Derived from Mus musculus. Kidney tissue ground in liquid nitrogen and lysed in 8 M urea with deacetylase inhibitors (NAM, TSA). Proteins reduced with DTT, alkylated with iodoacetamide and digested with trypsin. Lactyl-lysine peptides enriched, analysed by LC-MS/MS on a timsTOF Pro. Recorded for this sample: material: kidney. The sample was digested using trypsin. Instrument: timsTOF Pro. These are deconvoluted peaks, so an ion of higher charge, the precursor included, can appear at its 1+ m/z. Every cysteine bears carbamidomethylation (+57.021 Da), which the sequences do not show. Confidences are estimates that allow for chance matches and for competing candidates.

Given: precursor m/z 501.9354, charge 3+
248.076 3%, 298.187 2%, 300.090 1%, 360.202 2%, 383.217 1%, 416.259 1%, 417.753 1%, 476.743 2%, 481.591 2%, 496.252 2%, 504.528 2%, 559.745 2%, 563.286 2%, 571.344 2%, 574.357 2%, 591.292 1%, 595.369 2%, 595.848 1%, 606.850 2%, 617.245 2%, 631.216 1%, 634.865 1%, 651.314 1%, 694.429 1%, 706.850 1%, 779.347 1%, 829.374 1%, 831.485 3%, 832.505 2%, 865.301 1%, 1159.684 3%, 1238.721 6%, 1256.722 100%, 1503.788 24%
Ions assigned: 298.19 (y5++), 383.22 (y3+), 496.25 (precursor-NH3+++), 571.34 (y10-H2O++), 595.37 (y5+), 694.43 (y6+), 831.49 (y7+), 1159.68 (y10+), 1238.72 (y11-H2O+), 1256.72 (y11+), 1503.79 (precursor+)
Matches:
* SCPTVQHVLVAHR (0.99)
Modifications: only the fixed ones
Theoretical neutral mass: 1502.7776 Da
Precursor error: +4.5 ppm
Share of listed intensity explained: 80%
Bonds covered: 6 of 12
Neutral mass: 1502.784 Da